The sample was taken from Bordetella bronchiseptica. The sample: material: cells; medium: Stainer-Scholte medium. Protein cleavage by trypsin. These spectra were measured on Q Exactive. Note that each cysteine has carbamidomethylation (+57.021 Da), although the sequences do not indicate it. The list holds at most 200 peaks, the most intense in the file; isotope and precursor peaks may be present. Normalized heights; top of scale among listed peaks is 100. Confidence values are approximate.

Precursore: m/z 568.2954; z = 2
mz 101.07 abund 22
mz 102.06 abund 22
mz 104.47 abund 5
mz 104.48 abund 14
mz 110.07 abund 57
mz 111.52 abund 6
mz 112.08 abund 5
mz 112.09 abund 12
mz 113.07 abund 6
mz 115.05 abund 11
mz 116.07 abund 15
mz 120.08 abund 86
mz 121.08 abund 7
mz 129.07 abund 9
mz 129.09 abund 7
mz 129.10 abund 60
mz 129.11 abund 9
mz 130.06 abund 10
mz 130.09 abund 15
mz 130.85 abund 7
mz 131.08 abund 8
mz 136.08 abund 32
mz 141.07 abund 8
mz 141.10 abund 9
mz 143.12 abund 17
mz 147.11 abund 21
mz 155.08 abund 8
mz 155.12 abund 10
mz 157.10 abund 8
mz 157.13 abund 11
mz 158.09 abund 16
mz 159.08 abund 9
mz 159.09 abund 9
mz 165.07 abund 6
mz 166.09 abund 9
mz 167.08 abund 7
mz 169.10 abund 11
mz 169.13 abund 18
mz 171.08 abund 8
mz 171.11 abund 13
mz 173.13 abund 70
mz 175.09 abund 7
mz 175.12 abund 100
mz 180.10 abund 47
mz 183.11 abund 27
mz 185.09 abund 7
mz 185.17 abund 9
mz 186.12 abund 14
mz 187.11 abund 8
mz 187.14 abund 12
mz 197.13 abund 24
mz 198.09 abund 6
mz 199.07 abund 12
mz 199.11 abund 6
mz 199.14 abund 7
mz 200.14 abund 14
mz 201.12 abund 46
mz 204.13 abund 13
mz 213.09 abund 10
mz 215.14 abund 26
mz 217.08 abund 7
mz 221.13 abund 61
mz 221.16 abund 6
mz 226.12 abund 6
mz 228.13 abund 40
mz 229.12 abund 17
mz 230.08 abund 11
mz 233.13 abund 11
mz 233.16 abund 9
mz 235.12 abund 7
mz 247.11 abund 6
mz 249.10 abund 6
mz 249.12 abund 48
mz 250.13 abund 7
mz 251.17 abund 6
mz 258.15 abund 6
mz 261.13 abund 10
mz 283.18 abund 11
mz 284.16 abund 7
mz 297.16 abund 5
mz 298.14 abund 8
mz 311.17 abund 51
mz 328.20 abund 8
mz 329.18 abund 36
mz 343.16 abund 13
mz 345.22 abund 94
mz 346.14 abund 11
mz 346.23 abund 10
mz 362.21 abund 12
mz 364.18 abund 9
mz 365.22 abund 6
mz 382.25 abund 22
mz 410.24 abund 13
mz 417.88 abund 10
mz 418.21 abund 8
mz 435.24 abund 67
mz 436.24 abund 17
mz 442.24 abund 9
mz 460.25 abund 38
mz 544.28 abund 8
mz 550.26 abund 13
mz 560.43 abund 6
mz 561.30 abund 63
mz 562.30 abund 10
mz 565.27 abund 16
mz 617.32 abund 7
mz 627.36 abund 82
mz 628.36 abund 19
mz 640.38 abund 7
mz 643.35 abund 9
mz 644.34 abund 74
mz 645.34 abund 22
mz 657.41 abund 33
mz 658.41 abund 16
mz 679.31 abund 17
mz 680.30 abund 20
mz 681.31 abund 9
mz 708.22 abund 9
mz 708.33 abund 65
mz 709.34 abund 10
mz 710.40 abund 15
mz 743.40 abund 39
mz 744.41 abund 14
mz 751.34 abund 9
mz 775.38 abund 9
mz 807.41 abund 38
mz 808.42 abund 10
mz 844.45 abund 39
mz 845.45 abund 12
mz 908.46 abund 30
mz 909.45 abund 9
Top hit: GGLTVM[Oxidation]TN[Deamidated]GIR - 0.99
Error: +5.2 ppm
Explained intensity: 34%
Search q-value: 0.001
Protein: 30S ribosomal protein S1 (rpsA, A0ABR4RBB5)
Taxon: Bordetella bronchiseptica
Observed mass: 1134.576 Da
Peak assignments: y(1)+ 175.12 | y(3)+ 345.22 | y(6)-CH4SO+ 644.34 | y(6)+ 708.33 | y(5)+ 561.30 | b(4)-H2O+ 311.17 | b(3)+ 228.13 | y(8)-CH4SO+ 844.45 | y(7)-CH4SO+ 743.40 | y(7)+ 807.41 | y(4)+ 460.25 | b(4)+ 329.18 | y(8)+ 908.46 | y(6)-CH4SO+ isotope 645.34 | y(1)-NH3+ 158.09 | a(3)+ 200.14 | y(7)-CH4SO+ isotope 744.41 | b(5)-H2O+ 410.24 | y(8)-CH4SO+ isotope 845.45 | imm R-NH3 112.09 | b(2)+ 115.05 | y(6)+ isotope 709.34 | y(5)+ isotope 562.30 | y(3)+ isotope 346.23 | y(4)-H2O+ 442.24 | y(3)-NH3+ 328.20 | y(5)-NH3+ 544.28